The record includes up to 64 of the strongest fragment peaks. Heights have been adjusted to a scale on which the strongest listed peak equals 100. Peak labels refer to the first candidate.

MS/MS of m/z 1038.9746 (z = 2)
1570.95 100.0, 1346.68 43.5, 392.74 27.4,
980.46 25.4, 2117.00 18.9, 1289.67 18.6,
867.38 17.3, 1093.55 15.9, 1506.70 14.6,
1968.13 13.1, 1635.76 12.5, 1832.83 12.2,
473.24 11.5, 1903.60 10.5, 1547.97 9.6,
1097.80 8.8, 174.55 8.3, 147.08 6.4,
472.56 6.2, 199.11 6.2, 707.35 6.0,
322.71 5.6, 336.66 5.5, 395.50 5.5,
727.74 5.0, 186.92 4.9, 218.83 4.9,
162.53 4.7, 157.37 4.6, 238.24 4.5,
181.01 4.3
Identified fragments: 473.24 is y4 | 707.35 is y6 +FS | 867.38 is y7 +C[+57.0215] | 980.46 is y8 +L | 1093.55 is y9 +L | 1289.67 is y11 +PV | 1346.68 is y12 +G | 1506.70 is y13 +C[+57.0215] | 1635.76 is y14 +E
Candidate: NEPTEC[+57.0215]GPVLLC[+57.0215]FSPSNR (high, 99%)
Mods: carbamidomethylation on C6 and carbamidomethylation on C12
Formula: C87H137N25O30S2
Theoretical neutral mass: 2075.9405 Da
Species: Schistosoma mansoni
Precursor neutral mass: 2075.935 Da
Residues the ladder does not order: N1-T4, P8-V9, F13-S14, P15-R18

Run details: This one is from Schistosoma mansoni. Sample details: material: esophageal fragment of adult worm; time: adult, 45 days after mouse infection. Cleaved with trypsin. Instrument of acquisition: Q Exactive HF.